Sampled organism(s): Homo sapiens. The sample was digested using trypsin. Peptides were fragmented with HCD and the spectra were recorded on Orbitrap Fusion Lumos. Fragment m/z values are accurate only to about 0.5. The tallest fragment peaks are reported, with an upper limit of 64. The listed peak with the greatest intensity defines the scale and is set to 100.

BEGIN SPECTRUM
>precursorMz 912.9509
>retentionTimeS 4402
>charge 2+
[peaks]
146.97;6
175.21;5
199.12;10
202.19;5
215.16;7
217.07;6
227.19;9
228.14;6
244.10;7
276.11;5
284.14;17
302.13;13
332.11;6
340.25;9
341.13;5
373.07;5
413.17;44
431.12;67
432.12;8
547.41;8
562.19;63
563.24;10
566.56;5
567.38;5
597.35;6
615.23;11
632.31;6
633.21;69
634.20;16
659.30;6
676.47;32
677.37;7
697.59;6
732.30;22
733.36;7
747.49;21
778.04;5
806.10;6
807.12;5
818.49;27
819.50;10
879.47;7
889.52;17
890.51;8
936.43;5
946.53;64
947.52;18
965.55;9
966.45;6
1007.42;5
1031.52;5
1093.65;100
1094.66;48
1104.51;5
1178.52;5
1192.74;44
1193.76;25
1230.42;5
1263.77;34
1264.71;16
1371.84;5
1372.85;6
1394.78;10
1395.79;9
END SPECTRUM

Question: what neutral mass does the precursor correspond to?
The calculation (m/z − 1.00728) × 2 returns 1823.887 Da.

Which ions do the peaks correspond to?
b2: 215.16
b3-H2O: 284.14
b3: 302.13
b4-H2O: 413.17
b4: 431.12
b4 isotope: 432.12
y10²⁺: 547.41
b5: 562.19
b5 isotope: 563.24
b6-H2O: 615.23
y12²⁺: 632.31
b6: 633.21
b6 isotope: 634.20
y5: 676.47
y5 isotope: 677.37
b7: 732.30
b7 isotope: 733.36
y6: 747.49
y15²⁺: 806.10
y7: 818.49
y7 isotope: 819.50
b8: 879.47
y8: 889.52
y8 isotope: 890.51
b9: 936.43
y9: 946.53
y9 isotope: 947.52
b10: 1007.42
y10: 1093.65
y10 isotope: 1094.66
y11: 1192.74
y11 isotope: 1193.76
y12: 1263.77
y12 isotope: 1264.71
y13: 1394.78
y13 isotope: 1395.79

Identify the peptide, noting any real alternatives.
1) (ac)-GDSEMAVFGAAAPYLRK (0.99)

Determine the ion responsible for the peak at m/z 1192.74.
m/z 1192.74, ion y11, the last 11 residues (VFGAAAPYLRK), charge 1+.